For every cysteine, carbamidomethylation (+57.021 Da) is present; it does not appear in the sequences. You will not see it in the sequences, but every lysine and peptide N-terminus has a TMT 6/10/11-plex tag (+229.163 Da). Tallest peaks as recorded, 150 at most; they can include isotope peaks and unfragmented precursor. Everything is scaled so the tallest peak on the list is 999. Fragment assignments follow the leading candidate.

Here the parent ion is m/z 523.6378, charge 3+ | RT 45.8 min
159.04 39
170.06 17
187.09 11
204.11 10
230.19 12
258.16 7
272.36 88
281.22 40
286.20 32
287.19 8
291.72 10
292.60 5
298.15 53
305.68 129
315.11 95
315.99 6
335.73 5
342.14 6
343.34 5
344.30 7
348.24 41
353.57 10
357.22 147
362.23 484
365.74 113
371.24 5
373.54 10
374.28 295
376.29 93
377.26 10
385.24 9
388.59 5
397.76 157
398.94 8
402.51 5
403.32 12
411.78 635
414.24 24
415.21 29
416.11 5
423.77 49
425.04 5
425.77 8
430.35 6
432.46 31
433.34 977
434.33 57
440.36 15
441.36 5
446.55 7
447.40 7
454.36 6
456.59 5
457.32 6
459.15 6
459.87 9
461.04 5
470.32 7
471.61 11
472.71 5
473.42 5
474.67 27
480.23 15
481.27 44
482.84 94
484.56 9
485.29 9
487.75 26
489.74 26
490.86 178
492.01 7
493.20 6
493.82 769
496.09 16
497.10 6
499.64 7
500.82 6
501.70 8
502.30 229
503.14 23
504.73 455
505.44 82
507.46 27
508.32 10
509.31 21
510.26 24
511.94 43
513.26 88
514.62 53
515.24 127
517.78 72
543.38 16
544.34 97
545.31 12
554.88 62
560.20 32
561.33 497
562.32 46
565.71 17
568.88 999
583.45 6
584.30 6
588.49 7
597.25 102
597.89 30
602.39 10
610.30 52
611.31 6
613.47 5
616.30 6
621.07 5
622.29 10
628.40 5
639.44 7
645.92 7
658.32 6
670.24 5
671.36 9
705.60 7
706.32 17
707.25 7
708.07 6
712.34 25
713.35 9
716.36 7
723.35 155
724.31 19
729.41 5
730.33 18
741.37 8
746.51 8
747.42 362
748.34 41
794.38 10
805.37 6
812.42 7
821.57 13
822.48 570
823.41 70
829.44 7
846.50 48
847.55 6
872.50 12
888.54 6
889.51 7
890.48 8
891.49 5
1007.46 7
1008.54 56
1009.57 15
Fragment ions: 376.29 [y1 +K]; 433.34 [y2 +G]; 561.33 [y3 +Q]; 281.22 [y3²⁺]; 747.42 [y4 +W]; 374.28 [y4²⁺]; 846.50 [y5 +V]; 423.77 [y5²⁺]; 481.27 [b2 +NH]; 610.30 [b3 +E]; 305.68 [b3²⁺]; 723.35 [b4 +L]; 362.23 [b4²⁺]; 822.48 [b5 +V]; 411.78 [b5²⁺]; 1008.54 [b6 +W]; 504.73 [b6²⁺]; 568.88 [b7²⁺ +Q]; 597.25 [b8²⁺ +G]; 544.34 [y3-NH3]; 159.04 [imm. W]; 377.26 [y1 13C]; 434.33 [y2 13C]; 545.31 [y3-NH3 13C]; 562.32 [y3 13C]; 611.31 [b3 13C]; 724.31 [b4 13C]; 748.34 [y4 13C]; 823.41 [b5 13C]; 847.55 [y5 13C]; 1009.57 [b6 13C]
Call: NHELVWQGK
Match confidence: firm
Other contenders: -
Formula: C66[13C]8H115N17[15N]2O18; Matched intensity: 64%; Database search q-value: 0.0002; Order not fixed by the main ion series: N1-H2

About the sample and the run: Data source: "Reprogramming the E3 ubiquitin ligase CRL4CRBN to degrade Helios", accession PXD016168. Species of origin: Homo sapiens. Recorded for this sample: run type: fraction series; strain: Jurkat; material: cells; health: T-cell acute lymphoblastic leukemia cell line; time: 4 hours; tmt channels: vehicle (DMSO) x3, ALV1 1 µM, ALV2 1 µM; fraction: 5. Proteins were subjected to digestion with trypsin. Measured on Orbitrap Fusion Lumos (CID). Fragments were measured at unit resolution, so match them within 0.5 m/z.